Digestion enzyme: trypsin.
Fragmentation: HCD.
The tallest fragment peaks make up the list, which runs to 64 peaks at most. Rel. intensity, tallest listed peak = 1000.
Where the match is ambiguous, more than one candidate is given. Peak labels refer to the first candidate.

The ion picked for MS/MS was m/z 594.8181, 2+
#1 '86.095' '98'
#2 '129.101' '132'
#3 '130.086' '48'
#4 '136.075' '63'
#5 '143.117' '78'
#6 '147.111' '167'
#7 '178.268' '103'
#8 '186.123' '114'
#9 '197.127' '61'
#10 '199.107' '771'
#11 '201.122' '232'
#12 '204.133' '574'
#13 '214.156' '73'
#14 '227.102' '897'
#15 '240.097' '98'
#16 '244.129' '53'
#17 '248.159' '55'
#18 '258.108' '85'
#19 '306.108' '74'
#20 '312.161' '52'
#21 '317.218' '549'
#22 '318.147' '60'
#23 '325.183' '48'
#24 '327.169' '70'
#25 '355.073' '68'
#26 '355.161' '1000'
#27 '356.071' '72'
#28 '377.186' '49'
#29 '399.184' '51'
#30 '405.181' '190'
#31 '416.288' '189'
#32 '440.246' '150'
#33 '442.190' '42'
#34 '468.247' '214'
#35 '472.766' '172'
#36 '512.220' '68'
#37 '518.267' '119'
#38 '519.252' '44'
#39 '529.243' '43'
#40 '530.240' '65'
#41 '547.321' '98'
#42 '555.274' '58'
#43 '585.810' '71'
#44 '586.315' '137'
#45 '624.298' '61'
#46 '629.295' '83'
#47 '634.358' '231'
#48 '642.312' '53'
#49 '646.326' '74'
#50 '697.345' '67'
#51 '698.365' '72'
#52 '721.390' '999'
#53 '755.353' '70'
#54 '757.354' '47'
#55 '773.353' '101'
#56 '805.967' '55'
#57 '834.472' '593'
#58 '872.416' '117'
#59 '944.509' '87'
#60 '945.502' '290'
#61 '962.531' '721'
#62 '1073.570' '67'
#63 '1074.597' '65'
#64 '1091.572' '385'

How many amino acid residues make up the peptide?
Its length is 11 residues.

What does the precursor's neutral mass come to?
First m/z − 1.00728, then × 2: 1187.622 Da.

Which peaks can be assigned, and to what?
mz,ion
147.111,y1
204.133,y2
317.218,y3
416.288,y4
547.321,y5
634.358,y6
721.390,y7
834.472,y8
962.531,y9
1091.572,y10
227.102,b2
355.161,b3
468.247,b4
555.274,b5
642.312,b6
773.353,b7
872.416,b8
129.101,y1-H2O
130.086,y1-NH3
186.123,y2-H2O
944.509,y9-H2O
945.502,y9-NH3
472.766,y9-H2O++
1073.570,y10-H2O
624.298,b6-H2O
199.107,a2
327.169,a3
440.246,a4
585.810,precursor-H2O++
201.122,IS internal
240.097,EQ-H2O internal
258.108,EQ internal
318.147,SMV internal
405.181,SSMV internal
86.095,imm. L/I

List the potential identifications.
PEQISSMVLGK
Estimated probability: 99%
Competing matches: nothing close

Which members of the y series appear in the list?
y1, y2, y3, y4, y5, y6, y7, y8, y9 and y10.

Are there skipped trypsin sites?
It has none.